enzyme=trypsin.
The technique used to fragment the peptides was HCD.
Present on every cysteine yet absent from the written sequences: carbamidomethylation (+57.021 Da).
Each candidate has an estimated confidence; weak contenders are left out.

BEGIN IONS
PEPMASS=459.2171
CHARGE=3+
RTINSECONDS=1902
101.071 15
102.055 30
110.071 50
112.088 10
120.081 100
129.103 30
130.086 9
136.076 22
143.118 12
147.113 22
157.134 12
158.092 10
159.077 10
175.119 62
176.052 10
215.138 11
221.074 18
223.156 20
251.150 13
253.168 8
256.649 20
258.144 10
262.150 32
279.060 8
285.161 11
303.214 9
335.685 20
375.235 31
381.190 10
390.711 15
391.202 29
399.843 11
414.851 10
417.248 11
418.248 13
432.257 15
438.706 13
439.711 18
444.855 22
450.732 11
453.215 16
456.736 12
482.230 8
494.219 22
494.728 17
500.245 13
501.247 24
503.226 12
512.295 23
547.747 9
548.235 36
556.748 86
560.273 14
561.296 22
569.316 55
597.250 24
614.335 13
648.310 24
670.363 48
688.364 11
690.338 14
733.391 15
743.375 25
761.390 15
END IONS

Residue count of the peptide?
It has 11 residues.

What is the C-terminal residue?
Residue: lysine (K).

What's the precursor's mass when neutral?
With 1.00728 as the proton mass, (m/z − 1.00728) × 3 = 1374.629 Da.

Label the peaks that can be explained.
147.113 y1; 303.214 y2; 432.257 y3; 561.296 y4; 690.338 y5; 761.390 y6; 381.190 y6++; 438.706 y7++; 503.226 y8++; 500.245 b4; 129.103 y1-H2O; 130.086 y1-NH3; 743.375 y6-H2O; 494.219 y8-H2O++; 482.230 b4-H2O; 597.250 b5-H2O; 101.071 a1; 453.215 precursor-H2O+++; 102.055 E immonium; 112.088 R-NH3 immonium

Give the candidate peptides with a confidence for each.
QELEDAEEERK [confident, 99%]

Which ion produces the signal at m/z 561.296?
m/z 561.296 represents y4, namely the last 4 residues (EERK), charge 1+.

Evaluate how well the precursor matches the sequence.
m/z (calc) = 459.2160; error = +2.3 ppm.

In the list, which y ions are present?
y1, y2, y3, y4, y5, y6, y7 and y8.

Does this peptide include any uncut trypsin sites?
1, namely after R10.